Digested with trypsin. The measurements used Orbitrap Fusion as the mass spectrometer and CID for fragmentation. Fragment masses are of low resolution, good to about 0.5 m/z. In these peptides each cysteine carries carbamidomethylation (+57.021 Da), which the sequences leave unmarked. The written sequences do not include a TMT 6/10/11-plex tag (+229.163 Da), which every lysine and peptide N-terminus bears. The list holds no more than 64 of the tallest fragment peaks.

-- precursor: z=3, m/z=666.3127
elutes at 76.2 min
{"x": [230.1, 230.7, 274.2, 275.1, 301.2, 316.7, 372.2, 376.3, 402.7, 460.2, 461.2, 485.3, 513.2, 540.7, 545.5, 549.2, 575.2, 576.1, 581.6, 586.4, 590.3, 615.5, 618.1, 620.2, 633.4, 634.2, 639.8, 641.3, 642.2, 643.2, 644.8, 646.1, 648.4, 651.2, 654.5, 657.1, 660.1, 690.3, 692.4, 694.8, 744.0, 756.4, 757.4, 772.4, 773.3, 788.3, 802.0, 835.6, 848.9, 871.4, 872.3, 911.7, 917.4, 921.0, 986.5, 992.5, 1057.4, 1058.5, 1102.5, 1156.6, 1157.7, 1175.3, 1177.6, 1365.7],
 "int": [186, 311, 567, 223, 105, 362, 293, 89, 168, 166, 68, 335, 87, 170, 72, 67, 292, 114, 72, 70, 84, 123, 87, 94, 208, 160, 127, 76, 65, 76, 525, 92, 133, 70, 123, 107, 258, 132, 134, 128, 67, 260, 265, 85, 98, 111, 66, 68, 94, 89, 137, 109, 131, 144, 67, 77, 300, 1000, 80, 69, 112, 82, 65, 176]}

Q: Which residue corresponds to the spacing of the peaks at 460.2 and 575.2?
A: A gap of 115.0 fits aspartate (D), residue mass 115.0.

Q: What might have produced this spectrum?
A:
1. AGMEGLEFEGDGDERR - 99%

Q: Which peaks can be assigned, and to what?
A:
316.7 y5++
230.7 y3++
575.2 y4
1365.7 b11
540.7 y9++
402.7 y7++
460.2 y3
690.3 y12++
917.4 b7
576.1 y4 iso1
788.3 b6
911.7 b15++
301.2 b1
848.9 y15++
618.1 b4
590.3 a4

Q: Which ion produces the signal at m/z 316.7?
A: m/z 316.7: y5++, the last 5 residues (GDERR), charge 2+.

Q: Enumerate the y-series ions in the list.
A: y3, y4, y5, y7, y9, y12 and y15.

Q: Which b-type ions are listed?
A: b1, b4, b6, b7, b11 and b15.